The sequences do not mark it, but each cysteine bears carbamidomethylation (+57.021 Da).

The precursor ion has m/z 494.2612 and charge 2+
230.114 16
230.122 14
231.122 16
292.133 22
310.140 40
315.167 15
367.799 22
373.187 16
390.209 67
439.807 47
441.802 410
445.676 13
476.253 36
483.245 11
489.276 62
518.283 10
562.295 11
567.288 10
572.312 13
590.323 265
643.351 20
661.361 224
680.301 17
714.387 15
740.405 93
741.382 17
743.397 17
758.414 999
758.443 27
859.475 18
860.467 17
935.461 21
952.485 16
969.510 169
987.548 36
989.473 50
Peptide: QTPATVNTR
Confidence: confident, 99%
Modifications: none; Formula: C40H70N14O15; Monoisotopic mass: 986.5145 Da; Precursor error: -6.7 ppm; Taxon: Caulobacter vibrioides; Observed mass: 986.508 Da; Residues whose order the peaks leave open: Q1-T2, N7-R9
Peak annotations:
230.114	b2
310.140	b3-NH3
315.167	TVN internal
373.187	y3-NH3
390.209	y3
489.276	y4
572.312	y5-H2O
590.323	y5
643.351	y6-H2O
661.361	y6
740.405	y7-H2O
741.382	y7-NH3
758.414	y7

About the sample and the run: The sample was sourced from Caulobacter vibrioides NA1000. The sample: strain: NA1000; medium: PYE. Digested with trypsin. Instrument | timsTOF Pro.